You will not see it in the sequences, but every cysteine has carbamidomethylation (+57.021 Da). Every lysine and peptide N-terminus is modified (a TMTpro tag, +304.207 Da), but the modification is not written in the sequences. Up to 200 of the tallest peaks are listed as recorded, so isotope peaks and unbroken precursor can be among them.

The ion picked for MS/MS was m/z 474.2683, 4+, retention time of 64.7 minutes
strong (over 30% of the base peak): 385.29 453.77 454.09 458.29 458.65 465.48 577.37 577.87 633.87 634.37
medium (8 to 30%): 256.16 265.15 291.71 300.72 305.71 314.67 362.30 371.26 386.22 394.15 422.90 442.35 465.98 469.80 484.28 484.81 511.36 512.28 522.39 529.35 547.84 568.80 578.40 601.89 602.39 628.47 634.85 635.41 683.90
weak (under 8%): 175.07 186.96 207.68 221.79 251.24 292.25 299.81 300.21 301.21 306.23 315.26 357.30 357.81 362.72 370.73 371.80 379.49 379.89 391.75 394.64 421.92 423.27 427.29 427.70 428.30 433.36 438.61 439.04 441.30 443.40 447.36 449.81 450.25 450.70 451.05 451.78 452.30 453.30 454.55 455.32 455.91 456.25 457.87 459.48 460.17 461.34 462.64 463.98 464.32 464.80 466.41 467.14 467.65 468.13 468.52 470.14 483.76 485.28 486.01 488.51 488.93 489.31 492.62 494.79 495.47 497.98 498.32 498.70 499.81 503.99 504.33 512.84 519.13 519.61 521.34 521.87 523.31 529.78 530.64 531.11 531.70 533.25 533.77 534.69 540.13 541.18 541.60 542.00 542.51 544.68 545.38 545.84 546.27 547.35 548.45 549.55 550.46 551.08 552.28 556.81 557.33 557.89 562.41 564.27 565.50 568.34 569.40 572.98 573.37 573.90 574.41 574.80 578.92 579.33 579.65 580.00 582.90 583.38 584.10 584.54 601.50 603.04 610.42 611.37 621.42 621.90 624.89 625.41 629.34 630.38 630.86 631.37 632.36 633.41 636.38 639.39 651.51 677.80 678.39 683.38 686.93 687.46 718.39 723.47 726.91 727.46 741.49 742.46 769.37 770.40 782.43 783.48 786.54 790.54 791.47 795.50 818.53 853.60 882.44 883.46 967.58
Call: HSVLWNAM[+15.9949]IHPLR
Confidence: 99%
Runners-up: n/a
Chemical formula: C80[13C]7H137N23[15N]2O20S; Theoretical neutral mass: 1893.0368 Da; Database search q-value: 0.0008; Order not shown by the fragments: A7-I9, P11-R13
Peak assignments: 633.87 [y10 2+], 577.37 [y9 2+], 385.29 [y3], 442.35 [b1], 314.67 [b3 2+], 484.28 [y8 2+], 371.26 [b4 2+], 522.39 [y4], 628.47 [b3], 511.36 [b2-H2O], 469.80 [prec-H2O 4+], 529.35 [b2], 386.22 [y3 13C], 547.84 [b7-H2O 2+], 265.15 [b2 2+], 523.31 [y4 13C], 741.49 [b4], 629.34 [b3 13C], 443.40 [b1 13C], 742.46 [b4 13C], 967.58 [y8], 853.60 [y7]

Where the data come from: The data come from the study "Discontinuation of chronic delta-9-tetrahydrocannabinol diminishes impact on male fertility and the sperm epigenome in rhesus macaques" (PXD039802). The origin of the sample is Macaca mulatta. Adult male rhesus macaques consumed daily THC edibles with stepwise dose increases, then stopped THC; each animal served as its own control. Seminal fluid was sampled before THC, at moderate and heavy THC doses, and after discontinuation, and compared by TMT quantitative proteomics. Sample conditions: run type: fraction series; material: seminal fluid; mixed conditions: pre-THC, moderate THC, heavy THC and post-discontinuation samples plus pooled reference. For digestion, trypsin was used. Measured on Orbitrap Fusion. The fragment scans are low resolution (about ±0.5 m/z).